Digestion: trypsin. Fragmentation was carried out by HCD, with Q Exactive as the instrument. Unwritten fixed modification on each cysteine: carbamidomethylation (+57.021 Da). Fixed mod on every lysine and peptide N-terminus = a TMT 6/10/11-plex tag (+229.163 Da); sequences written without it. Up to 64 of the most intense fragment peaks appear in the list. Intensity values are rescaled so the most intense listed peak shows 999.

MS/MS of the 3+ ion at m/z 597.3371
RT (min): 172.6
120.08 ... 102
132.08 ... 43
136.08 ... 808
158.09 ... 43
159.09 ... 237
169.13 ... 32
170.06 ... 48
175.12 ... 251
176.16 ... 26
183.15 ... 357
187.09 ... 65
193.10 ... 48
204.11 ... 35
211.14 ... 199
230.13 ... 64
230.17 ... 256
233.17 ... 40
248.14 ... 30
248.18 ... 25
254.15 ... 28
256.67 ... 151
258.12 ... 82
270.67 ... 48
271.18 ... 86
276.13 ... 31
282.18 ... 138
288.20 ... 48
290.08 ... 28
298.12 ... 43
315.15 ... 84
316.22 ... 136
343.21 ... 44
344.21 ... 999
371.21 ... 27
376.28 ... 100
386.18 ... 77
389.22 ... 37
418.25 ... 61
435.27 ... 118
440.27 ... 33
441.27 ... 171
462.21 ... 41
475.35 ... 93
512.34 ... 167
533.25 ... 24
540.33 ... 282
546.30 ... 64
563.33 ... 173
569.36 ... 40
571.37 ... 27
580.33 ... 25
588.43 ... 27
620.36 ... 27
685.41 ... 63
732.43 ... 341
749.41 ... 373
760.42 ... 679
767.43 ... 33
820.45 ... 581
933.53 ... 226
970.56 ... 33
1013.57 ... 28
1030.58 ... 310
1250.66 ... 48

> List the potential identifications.
1) NPVGYPLAWQFLR (confidence 0.99)

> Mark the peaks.
y1 (175.12); y2 (288.20); y3 (435.27); y4 (563.33); y5 (749.41); y6 (820.45); y7 (933.53); y8 (1030.58); y10 (1250.66); b1 (344.21); b2 (441.27); b3 (540.33); b5 (760.42); b7 (970.56); y1-NH3 (158.09); y2-NH3 (271.18); y3-NH3 (418.25); y4-NH3 (546.30); b4-NH3 (580.33); a1 (316.22); a3 (512.34); a5 (732.43); PL-CO internal (183.15); PL internal (211.14); AW-CO internal (230.13); QF-CO internal (248.14); PVG internal (254.15); AW internal (258.12); QF internal (276.13); PLA internal (282.18); WQ internal (315.15); LAW internal (371.21); AWQ internal (386.18); QFL internal (389.22); WQF internal (462.21); AWQF internal (533.25); Imm-F (120.08); Imm-Y (136.08); Imm-W (159.09); intact tag (230.17)

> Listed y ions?
y1, y2, y3, y4, y5, y6, y7, y8 and y10.

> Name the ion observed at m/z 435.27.
The peak at m/z 435.27 comes from y3, that is, the last 3 residues (FLR), charge 1+.

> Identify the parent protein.
Endoplasmic reticulum aminopeptidase 1 (ERAP1, Q9NZ08), residues 842 to 854.

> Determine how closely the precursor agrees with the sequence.
The calculated m/z is 597.3365, so the error is +0.9 ppm.